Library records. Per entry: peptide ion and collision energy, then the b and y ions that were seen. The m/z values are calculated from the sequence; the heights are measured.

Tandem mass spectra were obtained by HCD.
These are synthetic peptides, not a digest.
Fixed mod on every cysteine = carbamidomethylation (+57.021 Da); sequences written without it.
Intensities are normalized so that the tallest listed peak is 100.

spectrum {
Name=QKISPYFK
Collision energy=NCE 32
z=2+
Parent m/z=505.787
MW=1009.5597
| # | m/e | RA | assignment |
| ----- | ----- | ----- | ----- |
| 1 | 147.113 | 49 | y_1 |
| 2 | 257.161 | 3 | b_2 |
| 3 | 294.181 | 71 | y_2 |
| 4 | 370.245 | 9 | b_3 |
| 5 | 441.758 | 9 | y_7²⁺ |
| 6 | 457.245 | 16 | y_3 |
| 7 | 554.297 | 100 | y_4 |
| 8 | 641.329 | 98 | y_5 |
| 9 | 717.393 | 2 | b_6 |
| 10 | 754.413 | 85 | y_6 |
| 11 | 864.461 | 3 | b_7 |
| 12 | 882.508 | 6 | y_7 |
}

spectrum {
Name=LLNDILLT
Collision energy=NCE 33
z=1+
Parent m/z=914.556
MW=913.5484
| # | m/e | RA | assignment |
| ----- | ----- | ----- | ----- |
| 1 | 227.175 | 34 | b_2 |
| 2 | 341.218 | 9 | b_3 |
| 3 | 456.245 | 100 | b_4 |
| 4 | 569.329 | 50 | b_5 |
| 5 | 682.413 | 14 | b_6 |
}

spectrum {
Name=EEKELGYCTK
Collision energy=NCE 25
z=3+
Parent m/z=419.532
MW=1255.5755
| # | m/e | RA | assignment |
| ----- | ----- | ----- | ----- |
| 1 | 147.113 | 4 | y_1 |
| 2 | 194.097 | 1 | b_3²⁺ |
| 3 | 204.599 | 2 | y_3²⁺ |
| 4 | 248.160 | 15 | y_2 |
| 5 | 286.131 | 14 | y_4²⁺ |
| 6 | 314.642 | 8 | y_5²⁺ |
| 7 | 371.184 | 3 | y_6²⁺ |
| 8 | 408.191 | 72 | y_3 |
| 9 | 499.752 | 8 | y_8²⁺ |
| 10 | 516.230 | 5 | b_4 |
| 11 | 564.274 | 3 | y_9²⁺ |
| 12 | 571.254 | 47 | y_4 |
| 13 | 628.276 | 100 | y_5 |
| 14 | 741.360 | 5 | y_6 |
| 15 | 870.403 | 2 | y_7 |
}

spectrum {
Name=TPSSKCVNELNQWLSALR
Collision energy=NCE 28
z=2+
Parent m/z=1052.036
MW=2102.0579
| # | m/e | RA | assignment |
| ----- | ----- | ----- | ----- |
| 1 | 175.119 | 49 | y_1 |
| 2 | 199.108 | 22 | b_2 |
| 3 | 286.140 | 11 | b_3 |
| 4 | 288.203 | 22 | y_2 |
| 5 | 359.240 | 26 | y_3 |
| 6 | 373.172 | 29 | b_4 |
| 7 | 446.272 | 81 | y_4 |
| 8 | 501.267 | 100 | b_5 |
| 9 | 559.356 | 48 | y_5 |
| 10 | 661.297 | 33 | b_6 |
| 11 | 745.436 | 46 | y_6 |
| 12 | 760.366 | 65 | b_7 |
| 13 | 865.954 | 42 | y_14²⁺ |
| 14 | 873.494 | 35 | y_7 |
| 15 | 909.470 | 62 | y_15²⁺ |
| 16 | 952.986 | 98 | y_16²⁺ |
| 17 | 987.537 | 80 | y_8 |
| 18 | 1001.512 | 69 | y_17²⁺ |
| 19 | 1003.451 | 36 | b_9 |
| 20 | 1100.621 | 60 | y_9 |
| 21 | 1116.535 | 28 | b_10 |
| 22 | 1229.664 | 40 | y_10 |
| 23 | 1343.707 | 85 | y_11 |
| 24 | 1358.637 | 11 | b_12 |
| 25 | 1442.775 | 35 | y_12 |
| 26 | 1544.716 | 9 | b_13 |
| 27 | 1602.806 | 58 | y_13 |
| 28 | 1657.800 | 11 | b_14 |
| 29 | 1730.901 | 6 | y_14 |
}

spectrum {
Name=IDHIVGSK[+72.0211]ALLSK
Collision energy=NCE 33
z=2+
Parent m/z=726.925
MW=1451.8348
| # | m/e | RA | assignment |
| ----- | ----- | ----- | ----- |
| 1 | 147.113 | 38 | y_1 |
| 2 | 229.118 | 7 | b_2 |
| 3 | 234.145 | 11 | y_2 |
| 4 | 366.177 | 22 | b_3 |
| 5 | 479.261 | 25 | b_4 |
| 6 | 531.350 | 18 | y_5 |
| 7 | 578.330 | 100 | b_5 |
}

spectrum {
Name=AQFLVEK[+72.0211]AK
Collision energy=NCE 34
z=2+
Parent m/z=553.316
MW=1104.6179
| # | m/e | RA | assignment |
| ----- | ----- | ----- | ----- |
| 1 | 147.113 | 29 | y_1 |
| 2 | 200.103 | 94 | b_2 |
| 3 | 218.150 | 13 | y_2 |
| 4 | 347.171 | 12 | b_3 |
| 5 | 418.266 | 23 | y_3 |
| 6 | 547.309 | 38 | y_4 |
| 7 | 646.377 | 55 | y_5 |
| 8 | 759.461 | 52 | y_6 |
| 9 | 906.529 | 100 | y_7 |
}

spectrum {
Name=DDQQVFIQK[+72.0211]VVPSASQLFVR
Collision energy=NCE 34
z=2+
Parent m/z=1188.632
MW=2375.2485
| # | m/e | RA | assignment |
| ----- | ----- | ----- | ----- |
| 1 | 175.119 | 80 | y_1 |
| 2 | 359.120 | 15 | b_3 |
| 3 | 487.178 | 35 | b_4 |
| 4 | 1004.552 | 100 | y_9 |
| 5 | 1103.621 | 34 | y_10 |
| 6 | 1202.689 | 19 | y_11 |
| 7 | 1402.805 | 16 | y_12 |
}

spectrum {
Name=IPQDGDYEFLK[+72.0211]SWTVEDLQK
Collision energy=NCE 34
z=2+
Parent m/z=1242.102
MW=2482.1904
| # | m/e | RA | assignment |
| ----- | ----- | ----- | ----- |
| 1 | 147.113 | 19 | y_1 |
| 2 | 211.144 | 24 | b_2 |
| 3 | 275.171 | 35 | y_2 |
| 4 | 339.203 | 18 | b_3 |
| 5 | 388.255 | 49 | y_3 |
| 6 | 454.230 | 20 | b_4 |
| 7 | 503.282 | 68 | y_4 |
| 8 | 511.251 | 5 | b_5 |
| 9 | 626.278 | 33 | b_6 |
| 10 | 632.325 | 67 | y_5 |
| 11 | 689.830 | 5 | b_11²⁺ |
| 12 | 731.393 | 45 | y_6 |
| 13 | 789.341 | 9 | b_7 |
| 14 | 832.441 | 61 | y_7 |
| 15 | 918.384 | 21 | b_8 |
| 16 | 1018.520 | 42 | y_8 |
| 17 | 1065.452 | 48 | b_9 |
| 18 | 1105.552 | 100 | y_9 |
| 19 | 1178.536 | 21 | b_10 |
| 20 | 1185.560 | 16 | y_19²⁺ |
| 21 | 1305.668 | 61 | y_10 |
| 22 | 1378.652 | 11 | b_11 |
| 23 | 1418.753 | 28 | y_11 |
| 24 | 1565.821 | 24 | y_12 |
| 25 | 1694.864 | 17 | y_13 |
| 26 | 1857.927 | 13 | y_14 |
}

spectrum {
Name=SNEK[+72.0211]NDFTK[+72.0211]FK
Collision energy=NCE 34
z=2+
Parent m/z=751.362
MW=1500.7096
| # | m/e | RA | assignment |
| ----- | ----- | ----- | ----- |
| 1 | 147.113 | 69 | y_1 |
| 2 | 202.082 | 50 | b_2 |
| 3 | 294.181 | 59 | y_2 |
| 4 | 331.125 | 23 | b_3 |
| 5 | 494.297 | 50 | y_3 |
| 6 | 742.413 | 35 | y_5 |
| 7 | 857.440 | 47 | y_6 |
| 8 | 971.483 | 100 | y_7 |
| 9 | 1171.599 | 34 | y_8 |
| 10 | 1300.642 | 18 | y_9 |
}

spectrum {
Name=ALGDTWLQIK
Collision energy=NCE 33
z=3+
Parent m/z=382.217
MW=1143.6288
| # | m/e | RA | assignment |
| ----- | ----- | ----- | ----- |
| 1 | 147.113 | 90 | y_1 |
| 2 | 185.128 | 19 | b_2 |
| 3 | 242.150 | 47 | b_3 |
| 4 | 260.197 | 100 | y_2 |
| 5 | 357.177 | 22 | b_4 |
| 6 | 388.255 | 5 | y_3 |
| 7 | 501.340 | 8 | y_4 |
| 8 | 687.419 | 18 | y_5 |
}

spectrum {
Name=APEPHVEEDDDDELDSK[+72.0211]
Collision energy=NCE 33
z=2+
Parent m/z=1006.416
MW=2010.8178
| # | m/e | RA | assignment |
| ----- | ----- | ----- | ----- |
| 1 | 110.071 | 6 | immonium H |
| 2 | 169.097 | 20 | b_2 |
| 3 | 298.140 | 20 | b_3 |
| 4 | 532.251 | 22 | b_5 |
| 5 | 631.320 | 27 | b_6 |
| 6 | 809.324 | 34 | y_13²⁺ |
| 7 | 857.850 | 100 | y_14²⁺ |
| 8 | 970.898 | 17 | y_16²⁺ |
| 9 | 1381.513 | 55 | y_11 |
| 10 | 1480.581 | 43 | y_12 |
| 11 | 1617.640 | 10 | y_13 |
| 12 | 1714.693 | 19 | y_14 |
}

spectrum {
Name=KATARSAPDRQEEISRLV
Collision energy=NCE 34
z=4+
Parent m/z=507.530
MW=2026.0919
| # | m/e | RA | assignment |
| ----- | ----- | ----- | ----- |
| 1 | 118.086 | 1 | y_1 |
| 2 | 474.303 | 2 | y_4 |
| 3 | 565.320 | 7 | y_9²⁺ |
| 4 | 576.311 | 2 | y_15³⁺ |
| 5 | 587.388 | 3 | y_5 |
| 6 | 609.994 | 31 | y_16³⁺ |
| 7 | 633.673 | 100 | y_17³⁺ |
| 8 | 637.345 | 4 | b_17³⁺ |
| 9 | 671.360 | 5 | y_11²⁺ |
| 10 | 716.430 | 2 | y_6 |
| 11 | 750.394 | 2 | y_13²⁺ |
}

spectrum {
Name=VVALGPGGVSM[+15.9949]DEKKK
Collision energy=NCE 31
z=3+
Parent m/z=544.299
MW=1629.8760
| # | m/e | RA | assignment |
| ----- | ----- | ----- | ----- |
| 1 | 147.113 | 12 | y_1 |
| 2 | 199.144 | 50 | b_2 |
| 3 | 270.181 | 29 | b_3 |
| 4 | 275.208 | 5 | y_2 |
| 5 | 383.265 | 2 | b_4 |
| 6 | 403.303 | 3 | y_3 |
| 7 | 519.268 | 2 | y_9²⁺ |
| 8 | 532.345 | 3 | y_4 |
| 9 | 547.779 | 4 | y_10²⁺ |
| 10 | 596.306 | 46 | y_11²⁺ |
| 11 | 624.816 | 100 | y_12²⁺ |
| 12 | 647.372 | 1 | y_5 |
| 13 | 681.358 | 35 | y_13²⁺ |
| 14 | 716.877 | 98 | y_14²⁺ |
| 15 | 766.411 | 11 | y_15²⁺ |
| 16 | 881.440 | 8 | y_7 |
| 17 | 1037.530 | 3 | y_9 |
| 18 | 1094.551 | 3 | y_10 |
| 19 | 1191.604 | 2 | y_11 |
| 20 | 1248.625 | 3 | y_12 |
}